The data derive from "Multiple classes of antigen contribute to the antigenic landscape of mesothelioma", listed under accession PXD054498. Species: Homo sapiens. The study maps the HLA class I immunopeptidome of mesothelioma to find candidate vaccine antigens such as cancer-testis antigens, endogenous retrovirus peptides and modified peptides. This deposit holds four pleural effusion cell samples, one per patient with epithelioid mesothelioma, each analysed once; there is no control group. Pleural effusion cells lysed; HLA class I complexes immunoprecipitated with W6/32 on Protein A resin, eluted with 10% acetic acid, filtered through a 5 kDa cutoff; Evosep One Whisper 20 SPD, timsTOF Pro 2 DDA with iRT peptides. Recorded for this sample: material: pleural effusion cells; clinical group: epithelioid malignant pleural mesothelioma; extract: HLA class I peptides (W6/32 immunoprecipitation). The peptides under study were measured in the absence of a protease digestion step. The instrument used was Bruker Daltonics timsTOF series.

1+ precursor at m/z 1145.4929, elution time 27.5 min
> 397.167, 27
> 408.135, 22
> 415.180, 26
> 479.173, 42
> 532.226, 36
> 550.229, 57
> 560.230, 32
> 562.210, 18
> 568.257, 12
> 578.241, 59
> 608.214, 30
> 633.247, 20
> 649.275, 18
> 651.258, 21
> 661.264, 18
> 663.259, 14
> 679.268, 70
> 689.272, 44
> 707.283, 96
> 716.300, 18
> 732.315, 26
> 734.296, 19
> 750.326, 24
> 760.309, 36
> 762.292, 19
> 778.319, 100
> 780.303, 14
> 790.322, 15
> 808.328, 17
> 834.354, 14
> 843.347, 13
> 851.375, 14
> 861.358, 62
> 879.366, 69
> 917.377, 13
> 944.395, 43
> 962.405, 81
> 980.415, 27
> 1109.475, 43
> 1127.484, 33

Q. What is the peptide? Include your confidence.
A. EVADYEATTF
Confidence in the match: very strong
Lower-ranked matches: none found

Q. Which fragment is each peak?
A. 408.135 internal DYE; 415.180 b4; 479.173 internal ADYE; 560.230 b5-H2O; 568.257 y5; 578.241 b5; 689.272 b6-H2O; 707.283 b6; 750.326 a7; 760.309 b7-H2O; 778.319 b7; 851.375 a8; 861.358 b8-H2O; 879.366 b8; 917.377 y8; 962.405 b9-H2O; 980.415 b9; 1127.484 precursor-H2O

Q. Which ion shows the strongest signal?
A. The ion b7 accounts for m/z 778.319: the first 7 residues (EVADYEA), charge 1+.